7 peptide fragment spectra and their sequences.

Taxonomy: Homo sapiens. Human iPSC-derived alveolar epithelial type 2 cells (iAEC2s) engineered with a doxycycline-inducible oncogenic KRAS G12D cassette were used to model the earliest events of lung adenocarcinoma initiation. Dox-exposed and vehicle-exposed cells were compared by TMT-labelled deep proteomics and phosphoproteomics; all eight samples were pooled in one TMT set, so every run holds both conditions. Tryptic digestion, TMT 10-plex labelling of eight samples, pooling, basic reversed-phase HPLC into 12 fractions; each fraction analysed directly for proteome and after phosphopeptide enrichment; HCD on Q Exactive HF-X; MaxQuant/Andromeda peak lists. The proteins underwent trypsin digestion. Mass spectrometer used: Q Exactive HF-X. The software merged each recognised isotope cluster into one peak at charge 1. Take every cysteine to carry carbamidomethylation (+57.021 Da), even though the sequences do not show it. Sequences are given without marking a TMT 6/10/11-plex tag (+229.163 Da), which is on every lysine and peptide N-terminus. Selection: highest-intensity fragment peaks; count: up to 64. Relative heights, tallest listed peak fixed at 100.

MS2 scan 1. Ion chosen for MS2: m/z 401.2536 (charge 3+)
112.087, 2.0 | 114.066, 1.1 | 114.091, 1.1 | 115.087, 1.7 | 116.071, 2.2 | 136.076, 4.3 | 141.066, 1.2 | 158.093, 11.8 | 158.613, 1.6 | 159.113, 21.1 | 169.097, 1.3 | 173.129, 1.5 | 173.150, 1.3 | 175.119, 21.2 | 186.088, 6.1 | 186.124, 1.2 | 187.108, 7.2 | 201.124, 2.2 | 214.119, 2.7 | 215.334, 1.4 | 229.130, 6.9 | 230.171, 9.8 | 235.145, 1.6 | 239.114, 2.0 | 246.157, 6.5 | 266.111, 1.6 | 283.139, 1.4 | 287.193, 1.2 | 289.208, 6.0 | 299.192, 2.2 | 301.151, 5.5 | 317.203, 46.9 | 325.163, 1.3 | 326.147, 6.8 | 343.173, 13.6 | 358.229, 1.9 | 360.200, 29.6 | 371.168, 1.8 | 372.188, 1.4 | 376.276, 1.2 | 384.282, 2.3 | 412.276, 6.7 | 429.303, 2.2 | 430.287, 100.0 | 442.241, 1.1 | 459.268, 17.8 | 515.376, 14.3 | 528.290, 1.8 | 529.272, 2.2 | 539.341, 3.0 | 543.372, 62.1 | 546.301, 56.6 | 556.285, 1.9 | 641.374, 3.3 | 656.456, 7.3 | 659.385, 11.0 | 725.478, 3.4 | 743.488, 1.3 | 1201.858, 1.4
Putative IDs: {"SLLLSVNAR": "confident"}
Peak identities: 112.087 (Imm-R-NH3); 158.093 (y1-NH3); 159.113 (internal SV-CO); 169.097 (internal SV-H2O); 173.129 (internal LS-CO); 175.119 (y1); 186.088 (internal NA); 186.124 (internal VN-CO); 187.108 (internal SV); 201.124 (internal LS); 214.119 (internal VN); 229.130 (y2-NH3); 230.171 (cleaved tag); 246.157 (y2); 283.139 (internal SVN-H2O); 289.208 (a1); 301.151 (internal SVN); 317.203 (b1); 343.173 (y3-NH3); 360.200 (y3); 372.188 (internal SVNA); 412.276 (b2-H2O); 430.287 (b2); 442.241 (y4-NH3); 459.268 (y4); 515.376 (a3); 528.290 (y5-H2O); 529.272 (y5-NH3); 543.372 (b3); 546.301 (y5); 641.374 (y6-H2O); 656.456 (b4); 659.385 (y6); 725.478 (b5-H2O); 743.488 (b5)

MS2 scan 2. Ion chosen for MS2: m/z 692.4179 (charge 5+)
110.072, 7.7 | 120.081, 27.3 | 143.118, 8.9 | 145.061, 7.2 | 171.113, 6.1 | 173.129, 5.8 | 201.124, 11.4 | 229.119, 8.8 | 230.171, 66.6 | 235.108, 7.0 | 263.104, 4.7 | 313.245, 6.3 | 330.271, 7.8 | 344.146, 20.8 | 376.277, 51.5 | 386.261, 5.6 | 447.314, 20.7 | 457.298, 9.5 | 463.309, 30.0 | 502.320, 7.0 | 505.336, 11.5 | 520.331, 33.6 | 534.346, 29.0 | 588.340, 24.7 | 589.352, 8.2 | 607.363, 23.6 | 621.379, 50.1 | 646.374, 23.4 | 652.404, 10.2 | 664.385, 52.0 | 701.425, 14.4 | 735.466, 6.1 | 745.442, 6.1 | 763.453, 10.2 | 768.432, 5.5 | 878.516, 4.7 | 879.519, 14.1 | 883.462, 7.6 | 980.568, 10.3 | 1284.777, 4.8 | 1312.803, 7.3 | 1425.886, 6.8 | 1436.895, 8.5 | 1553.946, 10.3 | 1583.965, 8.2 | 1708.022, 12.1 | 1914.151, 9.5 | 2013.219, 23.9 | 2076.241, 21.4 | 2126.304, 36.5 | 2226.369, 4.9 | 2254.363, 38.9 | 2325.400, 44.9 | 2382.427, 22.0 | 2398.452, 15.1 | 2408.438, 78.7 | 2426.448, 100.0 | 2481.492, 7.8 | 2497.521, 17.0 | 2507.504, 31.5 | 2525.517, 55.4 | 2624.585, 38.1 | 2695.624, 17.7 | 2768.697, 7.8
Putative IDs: {"GGIMLPEKSQGKVLQATVVAVGSGSK": "confident"}
Peak identities: 143.118 (internal GI-CO); 145.061 (internal GS); 171.113 (internal GI); 173.129 (internal TV-CO); 201.124 (internal TV); 230.171 (cleaved tag); 376.277 (y1); 457.298 (b3); 463.309 (y2); 502.320 (y3-H2O); 520.331 (y3); 588.340 (b4); 589.352 (y4-H2O); 607.363 (y4); 646.374 (y5-H2O); 664.385 (y5); 701.425 (b5); 745.442 (y6-H2O); 763.453 (y6); 1284.777 (b8); 1312.803 (b19^2+); 1914.151 (b12); 2013.219 (b13); 2126.304 (b14); 2226.369 (a15); 2254.363 (b15); 2325.400 (b16); 2398.452 (a17); 2408.438 (b17-H2O); 2426.448 (b17); 2497.521 (a18); 2507.504 (b18-H2O); 2525.517 (b18); 2624.585 (b19); 2695.624 (b20)

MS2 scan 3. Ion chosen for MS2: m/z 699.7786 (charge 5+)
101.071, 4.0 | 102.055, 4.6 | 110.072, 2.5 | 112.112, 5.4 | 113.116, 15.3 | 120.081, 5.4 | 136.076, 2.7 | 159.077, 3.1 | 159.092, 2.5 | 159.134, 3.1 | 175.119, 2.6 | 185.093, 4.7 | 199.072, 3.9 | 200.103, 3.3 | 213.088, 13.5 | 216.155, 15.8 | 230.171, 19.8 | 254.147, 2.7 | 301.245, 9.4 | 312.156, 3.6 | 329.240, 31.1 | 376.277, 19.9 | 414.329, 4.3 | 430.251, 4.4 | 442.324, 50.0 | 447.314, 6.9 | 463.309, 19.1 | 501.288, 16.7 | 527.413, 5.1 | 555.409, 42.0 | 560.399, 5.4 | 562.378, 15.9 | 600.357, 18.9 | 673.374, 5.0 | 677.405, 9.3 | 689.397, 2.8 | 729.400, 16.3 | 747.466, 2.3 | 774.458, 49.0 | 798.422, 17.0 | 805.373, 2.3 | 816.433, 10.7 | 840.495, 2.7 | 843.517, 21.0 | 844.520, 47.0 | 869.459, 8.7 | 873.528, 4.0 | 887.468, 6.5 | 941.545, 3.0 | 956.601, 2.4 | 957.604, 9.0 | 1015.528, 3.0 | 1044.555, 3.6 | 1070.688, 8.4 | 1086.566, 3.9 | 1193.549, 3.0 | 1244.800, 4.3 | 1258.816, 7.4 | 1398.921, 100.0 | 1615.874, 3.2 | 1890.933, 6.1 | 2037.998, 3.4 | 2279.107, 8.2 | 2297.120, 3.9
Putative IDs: {"AEAVESAQAGDKCDFTGTLIVVPDVSK": "confident"}
Peak identities: 101.071 (Imm-Q); 102.055 (Imm-E); 120.081 (Imm-F); 230.171 (cleaved tag); 312.156 (internal VPD); 376.277 (y1); 430.251 (b2); 463.309 (y2); 501.288 (b3); 562.378 (y3); 600.357 (b4); 677.405 (y4); 729.400 (b5); 774.458 (y5); 798.422 (b6-H2O); 816.433 (b6); 869.459 (b7-H2O); 873.528 (y6); 887.468 (b7); 1015.528 (b8); 1086.566 (b9); 1615.874 (b12); 1890.933 (b14); 2037.998 (b15); 2279.107 (b18-H2O); 2297.120 (b18)

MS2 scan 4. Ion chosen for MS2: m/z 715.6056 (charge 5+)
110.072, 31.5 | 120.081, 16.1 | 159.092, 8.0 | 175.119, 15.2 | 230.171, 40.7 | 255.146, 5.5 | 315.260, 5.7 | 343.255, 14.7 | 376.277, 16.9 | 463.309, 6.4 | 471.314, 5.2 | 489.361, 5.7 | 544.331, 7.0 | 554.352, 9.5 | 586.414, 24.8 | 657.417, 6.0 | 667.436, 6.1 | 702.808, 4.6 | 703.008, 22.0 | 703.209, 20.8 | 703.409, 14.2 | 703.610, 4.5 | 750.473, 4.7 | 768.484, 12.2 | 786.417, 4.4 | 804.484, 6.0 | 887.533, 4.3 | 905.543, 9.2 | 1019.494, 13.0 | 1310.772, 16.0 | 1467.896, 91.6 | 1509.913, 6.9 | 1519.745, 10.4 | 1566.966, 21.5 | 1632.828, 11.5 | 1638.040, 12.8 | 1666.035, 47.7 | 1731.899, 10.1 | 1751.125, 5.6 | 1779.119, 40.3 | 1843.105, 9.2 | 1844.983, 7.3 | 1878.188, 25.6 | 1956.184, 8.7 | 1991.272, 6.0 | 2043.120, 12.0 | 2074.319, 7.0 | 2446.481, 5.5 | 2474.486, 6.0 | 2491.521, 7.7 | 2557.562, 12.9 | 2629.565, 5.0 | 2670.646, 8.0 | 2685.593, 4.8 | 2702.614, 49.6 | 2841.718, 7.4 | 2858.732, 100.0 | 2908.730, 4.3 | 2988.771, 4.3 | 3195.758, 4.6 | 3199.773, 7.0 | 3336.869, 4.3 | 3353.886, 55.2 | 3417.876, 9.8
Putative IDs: {"GFFKKGDVVIVLTGWRPGSGFTNTM[Oxidation]R": "fairly confident"}
Peak identities: 120.081 (Imm-F); 159.092 (Imm-W); 175.119 (y1); 230.171 (cleaved tag); 702.808 (parent-CH4SO^5+); 1019.494 (y10-CH4SO); 1467.896 (b7); 1519.745 (y14-CH4SO); 1566.966 (b8); 1632.828 (y15-CH4SO); 1638.040 (a9); 1666.035 (b9); 1731.899 (y16-CH4SO); 1751.125 (a10); 1779.119 (b10); 1844.983 (y17-CH4SO); 1878.188 (b11); 1991.272 (b12); 2043.120 (y19-CH4SO); 2074.319 (b13-H2O); 2474.486 (b16-NH3); 2491.521 (b16)

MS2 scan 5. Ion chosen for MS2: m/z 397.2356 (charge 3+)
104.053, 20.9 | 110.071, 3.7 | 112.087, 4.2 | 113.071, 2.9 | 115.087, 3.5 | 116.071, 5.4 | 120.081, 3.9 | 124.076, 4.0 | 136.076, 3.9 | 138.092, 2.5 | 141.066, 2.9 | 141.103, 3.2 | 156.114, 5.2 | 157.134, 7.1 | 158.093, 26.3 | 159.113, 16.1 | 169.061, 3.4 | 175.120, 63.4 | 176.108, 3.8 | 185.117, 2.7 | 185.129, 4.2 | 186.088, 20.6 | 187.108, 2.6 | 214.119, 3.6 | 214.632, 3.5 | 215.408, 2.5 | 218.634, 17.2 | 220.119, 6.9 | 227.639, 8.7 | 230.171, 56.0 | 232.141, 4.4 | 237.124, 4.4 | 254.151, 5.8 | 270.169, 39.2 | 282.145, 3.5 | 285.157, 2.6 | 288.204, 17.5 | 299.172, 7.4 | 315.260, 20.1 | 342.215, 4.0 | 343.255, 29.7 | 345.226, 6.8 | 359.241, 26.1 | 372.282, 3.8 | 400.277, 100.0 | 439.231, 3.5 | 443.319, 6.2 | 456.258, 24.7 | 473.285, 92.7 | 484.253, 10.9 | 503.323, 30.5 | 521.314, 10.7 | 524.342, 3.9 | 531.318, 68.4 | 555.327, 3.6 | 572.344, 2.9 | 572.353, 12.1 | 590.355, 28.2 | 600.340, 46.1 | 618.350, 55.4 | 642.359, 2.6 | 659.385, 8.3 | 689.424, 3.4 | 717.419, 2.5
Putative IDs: {"IGMSVNAIR": "confident"}
Peak identities: 104.053 (Imm-M); 112.087 (Imm-R-NH3); 157.134 (internal AI-CO); 158.093 (y1-NH3); 159.113 (internal SV-CO); 175.120 (y1); 185.129 (internal AI); 186.088 (internal NA); 187.108 (internal SV); 214.119 (internal VN); 230.171 (cleaved tag); 285.157 (internal VNA); 288.204 (y2); 299.172 (internal NAI); 315.260 (a1); 342.215 (y3-NH3); 343.255 (b1); 359.241 (y3); 372.282 (a2); 400.277 (b2); 456.258 (y4-NH3); 473.285 (y4); 503.323 (a3); 531.318 (b3); 555.327 (y5-NH3); 572.353 (y5); 590.355 (a4); 600.340 (b4-H2O); 618.350 (b4); 642.359 (y6-NH3); 659.385 (y6); 689.424 (a5); 717.419 (b5)

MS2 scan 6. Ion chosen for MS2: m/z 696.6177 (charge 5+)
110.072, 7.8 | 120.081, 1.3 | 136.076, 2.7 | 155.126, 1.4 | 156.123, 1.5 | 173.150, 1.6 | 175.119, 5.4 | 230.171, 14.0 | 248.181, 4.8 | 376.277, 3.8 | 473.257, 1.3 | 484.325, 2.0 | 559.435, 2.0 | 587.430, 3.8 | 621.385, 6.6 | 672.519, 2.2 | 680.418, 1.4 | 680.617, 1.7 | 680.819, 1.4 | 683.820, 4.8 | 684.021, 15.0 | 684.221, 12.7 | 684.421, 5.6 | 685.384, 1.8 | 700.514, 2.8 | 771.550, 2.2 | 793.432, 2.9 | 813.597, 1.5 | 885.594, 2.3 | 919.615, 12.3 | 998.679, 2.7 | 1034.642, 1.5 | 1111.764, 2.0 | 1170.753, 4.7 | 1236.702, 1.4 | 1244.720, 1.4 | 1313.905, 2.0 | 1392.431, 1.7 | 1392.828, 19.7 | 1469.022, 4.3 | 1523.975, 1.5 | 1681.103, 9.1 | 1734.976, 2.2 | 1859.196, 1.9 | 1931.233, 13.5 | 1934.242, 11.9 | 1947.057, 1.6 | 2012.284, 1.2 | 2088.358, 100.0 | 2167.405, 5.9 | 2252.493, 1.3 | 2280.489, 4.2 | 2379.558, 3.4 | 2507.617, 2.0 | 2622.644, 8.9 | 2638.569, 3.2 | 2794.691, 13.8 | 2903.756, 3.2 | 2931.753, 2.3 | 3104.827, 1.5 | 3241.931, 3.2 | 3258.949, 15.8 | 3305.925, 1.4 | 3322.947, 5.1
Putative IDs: {"KIANLLKPDKEIVQDGDHM[Oxidation]IIR": "confident"}
Peak identities: 110.072 (Imm-H); 175.119 (y1); 230.171 (cleaved tag); 484.325 (y4-CH4SO); 559.435 (a1); 587.430 (b1); 621.385 (y5-CH4SO); 672.519 (a2); 683.820 (parent-CH4SO^5+); 684.021 (parent-CH4SO^5+ 13C); 684.221 (parent-CH4SO^5+ 13C2); 684.421 (parent-CH4SO^5+ 13C3); 685.384 (y5); 700.514 (b2); 771.550 (b3); 793.432 (y7-CH4SO); 885.594 (b4); 998.679 (b5); 1111.764 (b6); 1469.022 (b7); 1681.103 (b9); 1734.976 (y13-CH4SO); 1947.057 (y15-CH4SO); 2167.405 (b11); 2252.493 (a12); 2280.489 (b12); 2379.558 (b13); 2507.617 (b14); 2622.644 (b15); 2794.691 (b17); 2903.756 (a18); 2931.753 (b18)

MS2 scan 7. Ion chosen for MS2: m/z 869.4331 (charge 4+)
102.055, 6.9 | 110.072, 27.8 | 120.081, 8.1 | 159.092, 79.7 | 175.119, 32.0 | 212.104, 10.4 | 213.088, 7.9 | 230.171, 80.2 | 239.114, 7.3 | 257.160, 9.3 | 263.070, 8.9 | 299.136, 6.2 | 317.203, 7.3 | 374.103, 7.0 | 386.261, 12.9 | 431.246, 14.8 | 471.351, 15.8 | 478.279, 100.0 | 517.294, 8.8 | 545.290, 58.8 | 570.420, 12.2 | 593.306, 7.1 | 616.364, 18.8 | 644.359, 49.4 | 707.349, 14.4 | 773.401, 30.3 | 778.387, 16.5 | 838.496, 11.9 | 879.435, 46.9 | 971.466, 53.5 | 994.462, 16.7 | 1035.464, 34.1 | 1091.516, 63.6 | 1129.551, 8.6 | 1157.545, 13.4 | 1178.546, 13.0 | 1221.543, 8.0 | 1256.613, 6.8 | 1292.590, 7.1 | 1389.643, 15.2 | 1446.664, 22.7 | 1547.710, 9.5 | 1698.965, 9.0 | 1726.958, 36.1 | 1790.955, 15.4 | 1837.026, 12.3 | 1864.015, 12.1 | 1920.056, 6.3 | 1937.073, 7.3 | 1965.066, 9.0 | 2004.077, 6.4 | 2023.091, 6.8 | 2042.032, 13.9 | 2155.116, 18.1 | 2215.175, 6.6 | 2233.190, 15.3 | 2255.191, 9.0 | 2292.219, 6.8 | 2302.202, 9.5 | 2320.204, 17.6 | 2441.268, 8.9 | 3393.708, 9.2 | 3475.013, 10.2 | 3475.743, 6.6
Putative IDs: {"SNNVEM[Oxidation]DWVLKHTGPNSPDTANDGFVR": "confident"}
Peak identities: 102.055 (Imm-E); 110.072 (Imm-H); 120.081 (Imm-F); 159.092 (Imm-W); 175.119 (y1); 212.104 (internal PN); 213.088 (internal PD); 230.171 (cleaved tag); 239.114 (internal HT); 257.160 (y2-NH3); 263.070 (internal M[Oxidation]D); 299.136 (internal PNS); 317.203 (b1); 431.246 (b2); 471.351 (internal LK); 478.279 (y4); 517.294 (a3); 545.290 (b3); 570.420 (internal VLK); 593.306 (y5); 616.364 (a4); 644.359 (b4); 707.349 (y6); 773.401 (b5); 778.387 (y7); 879.435 (y8); 971.466 (b7-CH4SO); 994.462 (y9); 1035.464 (b7); 1091.516 (y10); 1157.545 (b8-CH4SO); 1178.546 (y11); 1221.543 (b8); 1256.613 (b9-CH4SO); 1292.590 (y12); 1389.643 (y13); 1446.664 (y14); 1547.710 (y15); 1726.958 (b11-CH4SO); 1790.955 (b11); 1864.015 (b12-CH4SO); 1965.066 (b13-CH4SO); 2042.032 (y17); 2155.116 (y18); 2233.190 (b16-CH4SO); 2320.204 (b17-CH4SO)